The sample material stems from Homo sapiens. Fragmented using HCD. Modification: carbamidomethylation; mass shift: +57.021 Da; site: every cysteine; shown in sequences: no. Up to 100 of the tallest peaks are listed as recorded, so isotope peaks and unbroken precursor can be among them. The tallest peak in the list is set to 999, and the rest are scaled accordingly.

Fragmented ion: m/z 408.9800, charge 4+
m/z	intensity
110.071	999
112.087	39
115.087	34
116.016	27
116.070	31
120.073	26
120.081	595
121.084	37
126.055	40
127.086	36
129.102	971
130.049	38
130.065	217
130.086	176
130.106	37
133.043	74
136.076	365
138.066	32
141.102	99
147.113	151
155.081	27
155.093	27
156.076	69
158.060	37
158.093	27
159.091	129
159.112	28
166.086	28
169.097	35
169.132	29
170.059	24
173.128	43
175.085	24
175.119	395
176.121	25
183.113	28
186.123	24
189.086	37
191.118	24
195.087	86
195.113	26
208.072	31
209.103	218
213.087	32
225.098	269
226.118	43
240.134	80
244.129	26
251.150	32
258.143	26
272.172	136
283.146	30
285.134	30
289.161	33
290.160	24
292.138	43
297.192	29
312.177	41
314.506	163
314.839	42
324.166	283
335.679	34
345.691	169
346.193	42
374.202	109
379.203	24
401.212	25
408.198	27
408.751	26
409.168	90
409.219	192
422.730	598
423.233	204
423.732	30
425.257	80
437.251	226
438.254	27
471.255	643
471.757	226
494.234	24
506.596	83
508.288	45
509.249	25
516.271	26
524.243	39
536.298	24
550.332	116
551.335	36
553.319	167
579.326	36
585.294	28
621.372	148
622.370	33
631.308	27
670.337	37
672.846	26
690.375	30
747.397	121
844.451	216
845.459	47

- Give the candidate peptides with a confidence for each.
  SHVLLAAPPGHQLHR (90%)

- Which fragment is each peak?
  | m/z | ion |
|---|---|
| 110.07 | imm(H) |
| 471.26 | y(8)^2 |
| 422.73 | y(7)^2 |
| 175.12 | y(1) |
| 324.17 | b(3) |
| 225.10 | b(2) |
| 437.25 | b(4) |
| 471.76 | y(8)^2 M+1 |
| 844.45 | y(7) |
| 423.23 | y(7)^2 M+1 |
| 345.69 | y(5)^2 |
| 553.32 | y(4) |
| 314.51 | y(8)^3 |
| 621.37 | b(6) |
| 747.40 | y(6) |
| 550.33 | b(5) |
| 374.20 | y(6)^2 |
| 141.10 | internal-AP-CO |
| 195.09 | internal-GH |
| 240.13 | internal-AAP |
| 425.26 | y(3) |
| 845.46 | y(7) M+1 |
| 292.14 | internal-PGH |
| 346.19 | y(5)^2 M+1 |
| 314.84 | y(8)^3 M+1 |
| 312.18 | y(2) |
| 112.09 | imm(R-NH3) |
| 670.34 | internal-PGHQLH |
| 127.09 | internal-PG-CO |
| 551.34 | b(5) M+1 |
| 169.10 | internal-AP |
| 622.37 | b(6) M+1 |
| 251.15 | internal-LH |
| 423.73 | y(7)^2 M+2 |
| 690.38 | y(5) |
| 155.08 | internal-PG |
| 158.09 | y(1)-NH3 |
| 438.25 | b(4) M+1 |
| 195.11 | internal-PP |
| 176.12 | y(1) M+1 |
| 536.30 | y(4)-NH3 |